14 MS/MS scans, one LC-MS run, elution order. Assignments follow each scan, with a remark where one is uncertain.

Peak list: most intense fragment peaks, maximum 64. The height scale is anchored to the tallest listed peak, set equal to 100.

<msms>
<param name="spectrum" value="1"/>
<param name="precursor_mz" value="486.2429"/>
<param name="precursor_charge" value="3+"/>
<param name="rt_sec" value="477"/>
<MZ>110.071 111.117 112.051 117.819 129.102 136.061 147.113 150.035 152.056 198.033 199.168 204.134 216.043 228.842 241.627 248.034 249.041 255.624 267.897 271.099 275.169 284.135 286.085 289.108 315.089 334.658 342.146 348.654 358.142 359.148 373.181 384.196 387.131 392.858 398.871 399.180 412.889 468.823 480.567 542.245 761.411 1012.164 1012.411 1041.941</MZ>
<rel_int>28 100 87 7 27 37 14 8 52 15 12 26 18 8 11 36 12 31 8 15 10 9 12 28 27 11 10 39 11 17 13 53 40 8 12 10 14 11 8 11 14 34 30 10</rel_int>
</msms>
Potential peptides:
  RTDHGETSAQVAGK | 0.99
Error: +0.2 ppm | Intensity explained: 24% | Bond coverage: 9 of 13 | Stretches of unproven order: R1-D3, S8-Q10
Fragment ions: 348.654: b6(2+), 255.624: b4(2+), 110.071: H immonium, 129.102: y1-18, 204.134: y2, 147.113: y1, 761.411: y8, 373.181: b3, 542.245: b10(2+), 399.180: b7(2+), 275.169: y3, 284.135: b5(2+), 480.567: p-17(3+)

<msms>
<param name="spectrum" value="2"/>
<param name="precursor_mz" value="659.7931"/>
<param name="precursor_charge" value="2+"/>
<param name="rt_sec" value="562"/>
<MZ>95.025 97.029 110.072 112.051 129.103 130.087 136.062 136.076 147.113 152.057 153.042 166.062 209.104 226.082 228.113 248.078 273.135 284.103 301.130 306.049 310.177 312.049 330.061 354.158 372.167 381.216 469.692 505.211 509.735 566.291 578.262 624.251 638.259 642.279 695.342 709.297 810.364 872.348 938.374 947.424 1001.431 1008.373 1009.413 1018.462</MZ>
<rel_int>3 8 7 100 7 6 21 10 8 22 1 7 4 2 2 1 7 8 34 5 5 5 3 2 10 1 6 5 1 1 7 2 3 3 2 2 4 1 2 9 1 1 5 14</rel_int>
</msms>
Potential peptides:
  YHAHDEANAYK | 0.99
Error: -1.6 ppm | Intensity explained: 45% | Bond coverage: 9 of 10 | Stretches of unproven order: A7-N8
Fragment ions: 301.130: b2, 1018.462: y9, 136.076: Y immonium, 372.167: b3, 947.424: y8, 147.113: y1, 110.072: H immonium, 129.103: y1-18, 273.135: a2, 578.262: y10(2+), 469.692: b8(2+), 130.087: y1-17, 310.177: y2, 505.211: b9(2+), 1009.413: b9, 810.364: y7, 209.104: internal HA, 695.342: y6, 938.374: b8, 354.158: b3-18, 624.251: b5, 566.291: y5, 509.735: y9(2+), 1001.431: y9-17, 381.216: y3

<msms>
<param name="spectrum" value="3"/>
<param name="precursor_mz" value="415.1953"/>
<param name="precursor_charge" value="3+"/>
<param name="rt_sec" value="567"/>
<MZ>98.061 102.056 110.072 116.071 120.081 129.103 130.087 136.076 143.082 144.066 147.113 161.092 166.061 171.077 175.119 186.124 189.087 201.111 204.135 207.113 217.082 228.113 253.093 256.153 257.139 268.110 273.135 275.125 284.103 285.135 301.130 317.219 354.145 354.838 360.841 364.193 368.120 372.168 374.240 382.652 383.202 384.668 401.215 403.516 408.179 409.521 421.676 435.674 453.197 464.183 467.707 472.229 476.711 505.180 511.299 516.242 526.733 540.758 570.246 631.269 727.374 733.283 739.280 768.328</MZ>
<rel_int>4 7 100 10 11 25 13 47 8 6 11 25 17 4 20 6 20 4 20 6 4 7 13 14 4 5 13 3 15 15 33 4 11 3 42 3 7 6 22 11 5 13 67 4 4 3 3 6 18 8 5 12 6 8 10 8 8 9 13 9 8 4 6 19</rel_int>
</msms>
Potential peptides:
  YHDTSEHGLGK | 0.99
Error: +0.9 ppm | Intensity explained: 49% | Bond coverage: 8 of 10 | Stretches of unproven order: D3-T4, S5-E6
Fragment ions: 110.072: H immonium, 136.076: Y immonium, 360.841: y10(3+), 301.130: b2, 129.103: y1-18, 374.240: y4, 204.135: y2, 256.153: y5(2+), 273.135: a2, 130.087: y1-17, 472.229: y9(2+), 147.113: y1, 511.299: y5, 540.758: y10(2+), 727.374: y7, 464.183: b8(2+), 102.056: E immonium, 186.124: y2-18, 435.674: b7(2+), 317.219: y3, 733.283: b6, 409.521: p-17(3+), 364.193: y7(2+)
Further peaks fit a co-eluting peptide: TSFHHDDPER [z=3] - 175.119: y1, 189.087: b2, 401.215: y3, 516.242: y4, 631.269: y5, 768.328: y6

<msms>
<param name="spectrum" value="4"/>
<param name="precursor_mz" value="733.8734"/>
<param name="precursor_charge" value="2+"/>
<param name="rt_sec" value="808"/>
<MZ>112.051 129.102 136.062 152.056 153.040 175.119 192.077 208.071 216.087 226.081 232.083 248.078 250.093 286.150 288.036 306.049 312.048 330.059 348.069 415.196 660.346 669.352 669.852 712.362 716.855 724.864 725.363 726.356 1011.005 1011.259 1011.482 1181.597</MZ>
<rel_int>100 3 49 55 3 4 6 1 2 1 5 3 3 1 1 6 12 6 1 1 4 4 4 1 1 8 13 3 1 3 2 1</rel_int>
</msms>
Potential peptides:
  ERETYKPPYGAR | 0.90
Error: +0.6 ppm | Intensity explained: 13% | Bond coverage: 5 of 11 | Stretches of unproven order: T4-K6, P7-A11
Fragment ions: 725.363: p-17(2+), 724.864: p-18(2+), 660.346: y6, 175.119: y1, 669.352: y11(2+), 669.852: y11(2+) 13C, 415.196: b3, 286.150: b2, 1181.597: y10

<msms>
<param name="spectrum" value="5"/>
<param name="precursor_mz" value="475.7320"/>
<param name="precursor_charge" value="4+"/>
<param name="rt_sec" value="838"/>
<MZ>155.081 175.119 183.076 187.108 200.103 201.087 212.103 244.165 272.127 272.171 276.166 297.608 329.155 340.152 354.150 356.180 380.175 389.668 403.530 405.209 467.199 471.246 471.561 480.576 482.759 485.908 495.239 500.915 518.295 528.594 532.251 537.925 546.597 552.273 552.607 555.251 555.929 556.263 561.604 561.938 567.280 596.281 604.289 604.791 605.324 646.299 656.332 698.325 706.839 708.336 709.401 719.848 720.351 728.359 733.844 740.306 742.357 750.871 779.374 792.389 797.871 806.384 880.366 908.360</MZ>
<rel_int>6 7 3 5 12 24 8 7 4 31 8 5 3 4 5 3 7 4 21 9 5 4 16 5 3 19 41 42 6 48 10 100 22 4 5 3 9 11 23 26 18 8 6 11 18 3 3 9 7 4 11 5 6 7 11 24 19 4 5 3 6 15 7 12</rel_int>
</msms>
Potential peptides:
  GDRPERPREDFGAQAQA | 0.99
Error: +0.3 ppm | Intensity explained: 47% | Bond coverage: 10 of 16 | Stretches of unproven order: G1-R3, P4-E5, P7-R8, E9-D10, F11-G12
Fragment ions: 537.925: b14(3+), 495.239: b13(3+), 561.938: b15(3+) 13C, 201.087: y2-17, 561.604: b15(3+), 403.530: b10(3+), 742.357: b13(2+), 471.561: b12(3+), 806.384: b14(2+), 200.103: y2-18, 733.844: b13-17(2+), 604.791: b10(2+), 698.325: b12-17(2+), 596.281: b10-17(2+), 706.839: b12(2+), 797.871: b14-17(2+), 604.289: b16(3+), 272.127: y3-17, 329.155: b3, 482.759: b8(2+), 356.180: b6(2+), 555.251: b5

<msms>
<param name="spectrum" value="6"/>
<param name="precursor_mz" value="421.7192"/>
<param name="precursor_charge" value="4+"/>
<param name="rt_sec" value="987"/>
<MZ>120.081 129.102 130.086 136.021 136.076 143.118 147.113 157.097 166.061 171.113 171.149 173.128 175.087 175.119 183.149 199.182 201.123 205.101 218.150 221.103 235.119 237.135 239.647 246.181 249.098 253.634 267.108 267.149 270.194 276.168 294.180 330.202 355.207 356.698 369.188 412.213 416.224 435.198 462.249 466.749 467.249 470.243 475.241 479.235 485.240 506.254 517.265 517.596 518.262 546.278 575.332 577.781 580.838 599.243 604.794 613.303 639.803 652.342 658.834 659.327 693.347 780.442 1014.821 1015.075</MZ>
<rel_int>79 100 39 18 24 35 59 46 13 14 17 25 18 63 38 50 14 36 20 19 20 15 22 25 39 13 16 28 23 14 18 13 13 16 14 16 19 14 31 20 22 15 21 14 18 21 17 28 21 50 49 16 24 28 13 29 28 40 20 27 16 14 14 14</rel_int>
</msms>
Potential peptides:
  LLTM[+15.9949]AGWDKPAEHAK | 0.65
  LLTMAGW[+15.9949]DKPAEHAK | 0.25
Same sequence; the site is what is uncertain.
Fragment ions, assuming the first: 129.102: y1-18, 147.113: y1, 199.182: a2, 652.342: y6, 130.086: y1-17, 218.150: y2, 780.442: y7, 201.123: y2-17, 355.207: y3

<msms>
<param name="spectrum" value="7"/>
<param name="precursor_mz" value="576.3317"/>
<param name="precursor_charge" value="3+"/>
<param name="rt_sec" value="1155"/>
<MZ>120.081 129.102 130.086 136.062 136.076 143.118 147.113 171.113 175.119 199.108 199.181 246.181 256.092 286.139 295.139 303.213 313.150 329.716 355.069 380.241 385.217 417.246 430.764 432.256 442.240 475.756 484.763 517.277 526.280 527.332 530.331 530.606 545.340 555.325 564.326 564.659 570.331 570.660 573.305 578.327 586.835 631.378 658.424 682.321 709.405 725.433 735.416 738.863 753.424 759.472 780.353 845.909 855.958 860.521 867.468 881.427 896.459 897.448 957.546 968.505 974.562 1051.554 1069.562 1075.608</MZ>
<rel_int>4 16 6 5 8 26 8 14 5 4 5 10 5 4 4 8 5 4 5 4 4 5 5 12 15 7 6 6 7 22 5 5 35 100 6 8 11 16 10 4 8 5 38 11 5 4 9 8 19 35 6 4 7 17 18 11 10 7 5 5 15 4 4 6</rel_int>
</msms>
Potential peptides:
  RVEGLPTNTTLLERK | 0.99
Error: -0.3 ppm | Intensity explained: 76% | Bond coverage: 12 of 14 | Stretches of unproven order: R1-E3
Fragment ions: 555.325: b5, 658.424: y5, 759.472: y6, 545.340: y4, 143.118: internal GL-28, 527.332: y4-18, 753.424: b7, 867.468: b8, 860.521: y7, 129.102: y1-18, 570.660: p-17(3+), 442.240: b4, 974.562: y8, 171.113: internal GL, 432.256: y3, 570.331: p-18(3+), 735.416: b7-18, 147.113: y1, 303.213: y2, 586.835: y10(2+), 526.280: b10-18(2+), 475.756: b9-18(2+), 484.763: b9(2+), 1075.608: y9, 130.086: y1-17, 430.764: y7(2+), 313.150: internal PTN, 286.139: internal VEG, 329.716: y5(2+), 1051.554: b10-18, 199.108: internal PT, 725.433: a7, 295.139: internal PTN-18, 120.081: b2-17(2+), 380.241: y6(2+), 578.327: y10-17(2+), 385.217: b3, 1069.562: b10

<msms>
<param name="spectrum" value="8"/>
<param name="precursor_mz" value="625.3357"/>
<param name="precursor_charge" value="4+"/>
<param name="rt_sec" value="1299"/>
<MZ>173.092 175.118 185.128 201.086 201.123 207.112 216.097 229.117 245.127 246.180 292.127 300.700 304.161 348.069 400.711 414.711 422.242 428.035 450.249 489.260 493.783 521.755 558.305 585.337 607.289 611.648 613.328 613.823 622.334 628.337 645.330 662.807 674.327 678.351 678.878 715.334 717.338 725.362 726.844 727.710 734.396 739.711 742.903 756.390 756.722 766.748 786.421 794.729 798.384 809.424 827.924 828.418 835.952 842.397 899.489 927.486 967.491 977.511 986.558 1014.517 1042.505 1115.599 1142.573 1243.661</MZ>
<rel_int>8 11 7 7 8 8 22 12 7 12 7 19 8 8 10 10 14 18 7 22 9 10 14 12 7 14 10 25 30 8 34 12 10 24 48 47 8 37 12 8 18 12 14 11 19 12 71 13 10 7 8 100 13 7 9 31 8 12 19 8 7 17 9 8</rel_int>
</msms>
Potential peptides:
  AEQRTELVSQLQEGEIREGVVK | 0.90
Error: +0.0 ppm | Intensity explained: 55% | Bond coverage: 10 of 21 | Stretches of unproven order: A1-E2, Q3-E6, G14-V20, V21-K22
Fragment ions: 828.418: b7, 786.421: y14(2+), 678.878: y12(2+), 715.334: b6, 927.486: b8, 622.334: y11(2+), 613.823: y11-17(2+), 216.097: internal SQ, 986.558: y9, 734.396: y13-17(2+), 1115.599: y10, 558.305: y10(2+), 742.903: y13(2+), 835.952: y15(2+), 766.748: y20(3+), 246.180: y2, 613.328: y11-18(2+), 414.711: b7(2+), 899.489: a8, 1142.573: b10, 493.783: y9(2+), 173.092: a2, 1243.661: y11, 628.337: b11(2+), 1014.517: b9, 201.086: b2

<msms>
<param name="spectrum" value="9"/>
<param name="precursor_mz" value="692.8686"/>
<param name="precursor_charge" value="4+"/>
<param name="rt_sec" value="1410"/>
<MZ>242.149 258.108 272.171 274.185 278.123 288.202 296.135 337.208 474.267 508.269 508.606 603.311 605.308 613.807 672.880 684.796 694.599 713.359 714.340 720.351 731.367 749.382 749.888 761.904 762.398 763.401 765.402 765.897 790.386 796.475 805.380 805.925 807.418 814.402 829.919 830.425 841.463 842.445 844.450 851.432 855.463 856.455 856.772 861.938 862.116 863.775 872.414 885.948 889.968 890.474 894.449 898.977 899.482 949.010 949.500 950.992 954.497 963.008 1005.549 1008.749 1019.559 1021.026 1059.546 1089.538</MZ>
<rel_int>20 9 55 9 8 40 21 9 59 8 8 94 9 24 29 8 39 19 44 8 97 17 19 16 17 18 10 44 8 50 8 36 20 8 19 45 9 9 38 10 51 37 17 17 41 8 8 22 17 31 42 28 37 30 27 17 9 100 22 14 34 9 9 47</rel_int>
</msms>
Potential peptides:
  AILEEARAEQRTELVSQLQEGEIR | 0.90
Error: -0.4 ppm | Intensity explained: 50% | Bond coverage: 10 of 23 | Stretches of unproven order: A1-I2, L3-E13, G21-E22, I23-R24
Fragment ions: 963.008: b17(2+), 731.367: y6, 603.311: y5, 474.267: y4, 855.463: b15(2+), 714.340: y6-17, 862.116: y22(3+), 288.202: y2, 844.450: y7, 899.482: b16(2+) 13C, 805.925: b14(2+), 1019.559: b18(2+), 890.474: b16-17(2+), 898.977: b16(2+), 242.149: internal QL, 749.888: b13(2+) 13C, 713.359: y6-18, 749.382: b13(2+), 889.968: b16-18(2+), 954.497: y8-18, 1059.546: y9, 258.108: internal EQ

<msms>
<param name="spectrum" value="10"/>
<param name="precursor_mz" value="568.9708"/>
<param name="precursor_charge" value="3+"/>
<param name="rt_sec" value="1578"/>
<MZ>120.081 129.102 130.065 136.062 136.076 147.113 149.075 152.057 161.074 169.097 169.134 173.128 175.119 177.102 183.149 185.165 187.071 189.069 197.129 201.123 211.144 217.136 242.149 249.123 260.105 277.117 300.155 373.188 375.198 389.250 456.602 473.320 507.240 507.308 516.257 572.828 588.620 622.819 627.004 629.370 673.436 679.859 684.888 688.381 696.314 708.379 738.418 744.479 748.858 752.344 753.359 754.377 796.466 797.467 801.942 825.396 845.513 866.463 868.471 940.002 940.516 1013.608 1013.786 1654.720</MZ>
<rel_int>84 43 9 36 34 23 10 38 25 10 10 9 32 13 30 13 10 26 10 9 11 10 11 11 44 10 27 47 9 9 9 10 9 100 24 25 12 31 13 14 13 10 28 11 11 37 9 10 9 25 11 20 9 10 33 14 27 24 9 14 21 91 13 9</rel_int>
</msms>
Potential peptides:
  GMMQLMPATASLVARK | 0.99
Error: +1.2 ppm | Intensity explained: 35% | Bond coverage: 9 of 15 | Stretches of unproven order: G1-M2, M3-Q4, P7-A8, S11-L12, V13-R15
Fragment ions: 507.308: y10(2+), 1013.608: y10, 373.188: internal MQL, 129.102: y1-18, 684.888: y13-17(2+), 845.513: y8, 189.069: b2, 572.828: y11(2+), 161.074: a2, 147.113: y1, 629.370: y12(2+), 673.436: y6, 744.479: y7, 473.320: y4

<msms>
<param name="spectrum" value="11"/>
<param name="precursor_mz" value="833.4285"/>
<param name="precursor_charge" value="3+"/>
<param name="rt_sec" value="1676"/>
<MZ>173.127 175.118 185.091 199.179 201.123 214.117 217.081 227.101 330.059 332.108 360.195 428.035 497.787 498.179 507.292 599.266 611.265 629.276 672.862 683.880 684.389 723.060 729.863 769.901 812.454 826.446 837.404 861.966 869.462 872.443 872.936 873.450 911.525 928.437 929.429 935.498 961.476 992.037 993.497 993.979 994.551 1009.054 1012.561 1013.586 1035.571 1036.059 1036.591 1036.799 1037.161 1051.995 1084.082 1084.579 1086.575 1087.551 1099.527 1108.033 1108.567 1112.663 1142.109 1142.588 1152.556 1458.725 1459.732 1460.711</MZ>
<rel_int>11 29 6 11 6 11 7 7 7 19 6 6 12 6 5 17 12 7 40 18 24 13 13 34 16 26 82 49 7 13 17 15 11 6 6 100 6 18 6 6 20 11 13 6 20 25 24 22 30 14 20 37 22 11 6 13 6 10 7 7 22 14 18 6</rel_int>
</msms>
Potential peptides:
  TDDPSIFAIGDVTHRPLPLYDR | 0.90
Error: +1.4 ppm | Intensity explained: 37% | Bond coverage: 9 of 21 | Stretches of unproven order: T1-D2, P4-S5, G10-D11, V12-D21
Fragment ions: 935.498: y16(2+), 861.966: y15(2+), 1084.579: y19(2+) 13C, 769.901: y13(2+), 175.118: y1, 826.446: y14(2+), 1084.082: y19(2+), 332.108: b3, 683.880: y11(2+), 992.037: y17(2+), 1012.561: y8-17, 723.060: y19(3+), 611.265: b6-18, 629.276: b6, 217.081: b2, 498.179: b5-18

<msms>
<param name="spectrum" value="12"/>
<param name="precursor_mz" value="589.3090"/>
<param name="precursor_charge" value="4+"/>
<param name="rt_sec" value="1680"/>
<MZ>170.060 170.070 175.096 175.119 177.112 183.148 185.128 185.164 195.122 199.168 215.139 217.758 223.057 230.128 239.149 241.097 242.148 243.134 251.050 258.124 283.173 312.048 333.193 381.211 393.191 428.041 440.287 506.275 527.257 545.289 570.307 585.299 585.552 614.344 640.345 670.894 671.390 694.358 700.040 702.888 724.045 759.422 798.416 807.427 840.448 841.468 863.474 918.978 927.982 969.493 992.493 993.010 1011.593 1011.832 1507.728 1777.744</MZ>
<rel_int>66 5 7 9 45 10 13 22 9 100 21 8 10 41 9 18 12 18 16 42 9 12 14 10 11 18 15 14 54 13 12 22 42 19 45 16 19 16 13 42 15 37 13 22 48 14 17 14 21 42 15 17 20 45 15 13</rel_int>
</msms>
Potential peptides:
  WALEELGRPYAVETVLHQDK | 0.90
Error: +0.1 ppm | Intensity explained: 29% | Bond coverage: 9 of 19 | Stretches of unproven order: W1-A2, L6-Y10, A11-V12, T14-V15, H17-K20
Fragment ions: 527.257: y4, 840.448: y7, 640.345: y5, 969.493: y8, 258.124: b2, 230.128: a2, 927.982: y16(2+), 863.474: y15(2+), 992.493: y17(2+), 918.978: y16-18(2+), 798.416: y14-17(2+), 570.307: y10(2+)

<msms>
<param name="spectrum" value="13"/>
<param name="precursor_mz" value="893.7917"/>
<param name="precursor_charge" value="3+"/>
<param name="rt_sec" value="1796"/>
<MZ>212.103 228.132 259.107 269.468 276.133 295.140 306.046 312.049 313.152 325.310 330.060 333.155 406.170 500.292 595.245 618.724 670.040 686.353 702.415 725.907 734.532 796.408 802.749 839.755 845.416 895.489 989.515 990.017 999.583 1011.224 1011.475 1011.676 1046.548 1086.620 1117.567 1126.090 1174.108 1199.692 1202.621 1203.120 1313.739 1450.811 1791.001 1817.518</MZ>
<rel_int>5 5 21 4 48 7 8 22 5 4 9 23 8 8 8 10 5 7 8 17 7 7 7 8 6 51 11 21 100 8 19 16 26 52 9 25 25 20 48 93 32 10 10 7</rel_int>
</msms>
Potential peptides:
  FQGPSANGMPELHNLSPSISVLLDR | 0.90
Error: +1.7 ppm | Intensity explained: 74% | Bond coverage: 11 of 24 | Stretches of unproven order: F1-Q2, P4-A6, G8-M9, P10-L12, P17-I19, S20-R25
Fragment ions: 999.583: y9, 1203.120: y23(2+) 13C, 1086.620: y10, 895.489: y16(2+), 1202.621: y23(2+), 276.133: b2, 1313.739: y12, 1046.548: y19(2+), 1174.108: y22(2+), 333.155: b3, 990.017: y18(2+) 13C, 259.107: b2-17, 1199.692: y11, 725.907: y13(2+), 989.515: y18(2+), 1450.811: y13, 500.292: y9(2+), 702.415: y6, 228.132: internal NL, 313.152: internal GPSA

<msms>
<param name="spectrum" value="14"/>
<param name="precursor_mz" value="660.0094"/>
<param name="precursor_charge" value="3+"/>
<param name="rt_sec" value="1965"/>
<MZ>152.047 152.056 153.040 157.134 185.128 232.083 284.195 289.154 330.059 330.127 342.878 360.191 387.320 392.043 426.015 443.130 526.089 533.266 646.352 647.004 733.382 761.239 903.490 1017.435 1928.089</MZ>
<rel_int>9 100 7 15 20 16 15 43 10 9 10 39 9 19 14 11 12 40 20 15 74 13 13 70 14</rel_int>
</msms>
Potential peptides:
  ALVVDDVFDTGLSLSEAAR | 0.90
Error: +0.4 ppm | Intensity explained: 33% | Bond coverage: 6 of 18 | Stretches of unproven order: A1-L2, V4-T10, G11-L12, S15-R19
Fragment ions: 733.382: y7, 533.266: y5, 185.128: b2, 646.352: y6, 284.195: b3, 157.134: a2, 903.490: y9, 330.127: internal VDD

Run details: The sample analysed here came from Caulobacter vibrioides NA1000. Recorded for this sample: strain: NA1000; material: cells; genotype: wild type; time: exponential phase; medium: PYE; extract: SCX fraction, IMAC phosphopeptide enrichment. Peptides were generated by digestion with trypsin. Peptides were fragmented with HCD and the spectra were recorded on Q Exactive.